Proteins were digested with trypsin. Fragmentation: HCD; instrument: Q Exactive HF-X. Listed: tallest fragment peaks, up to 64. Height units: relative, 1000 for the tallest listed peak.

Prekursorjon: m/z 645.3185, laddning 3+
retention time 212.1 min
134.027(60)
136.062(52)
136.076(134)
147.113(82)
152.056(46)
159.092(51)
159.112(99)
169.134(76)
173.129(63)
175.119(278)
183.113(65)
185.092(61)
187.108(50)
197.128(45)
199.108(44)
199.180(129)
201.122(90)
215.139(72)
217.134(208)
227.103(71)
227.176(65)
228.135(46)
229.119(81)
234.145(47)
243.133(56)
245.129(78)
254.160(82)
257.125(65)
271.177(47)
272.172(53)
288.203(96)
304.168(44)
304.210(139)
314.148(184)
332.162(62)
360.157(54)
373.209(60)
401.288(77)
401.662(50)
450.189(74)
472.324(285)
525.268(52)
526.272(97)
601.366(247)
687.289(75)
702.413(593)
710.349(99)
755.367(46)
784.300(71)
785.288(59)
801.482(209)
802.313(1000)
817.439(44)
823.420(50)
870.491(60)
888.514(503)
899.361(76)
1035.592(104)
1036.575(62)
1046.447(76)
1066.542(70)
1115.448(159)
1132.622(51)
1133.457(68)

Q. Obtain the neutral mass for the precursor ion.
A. The value is 1932.934 Da, the product of (m/z − 1.00728) and 3.

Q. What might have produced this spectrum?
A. RPSANC(cm)DPFSVTEALIR 99%

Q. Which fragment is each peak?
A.
| m/z | ion |
|---|---|
| 175.119 | y1 |
| 288.203 | y2 |
| 401.288 | y3 |
| 472.324 | y4 |
| 601.366 | y5 |
| 702.413 | y6 |
| 801.482 | y7 |
| 888.514 | y8 |
| 1035.592 | y9 |
| 254.160 | b2 |
| 526.272 | b5 |
| 687.289 | b6 |
| 802.313 | b7 |
| 401.662 | b7^2 |
| 899.361 | b8 |
| 450.189 | b8^2 |
| 1133.457 | b10 |
| 271.177 | y2-NH3 |
| 784.300 | b7-H2O |
| 785.288 | b7-NH3 |
| 1115.448 | b10-H2O |
| 159.112 | SV-CO internal |
| 173.129 | VT-CO internal |
| 183.113 | VT-H2O internal |
| 185.092 | PS internal |
| 187.108 | SV internal |
| 199.180 | LI-CO internal |
| 201.122 | VT internal |
| 217.134 | PF-CO internal |
| 227.176 | LI internal |
| 245.129 | PF internal |
| 314.148 | PFS-H2O internal |
| 332.162 | PFS internal |
| 360.157 | DPF internal |

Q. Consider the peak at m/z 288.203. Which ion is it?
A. The signal at m/z 288.203 is annotated y2: the last 2 residues (IR), charge 1+.

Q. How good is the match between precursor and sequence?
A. The error is -1.4 ppm relative to the theoretical m/z of 645.3194.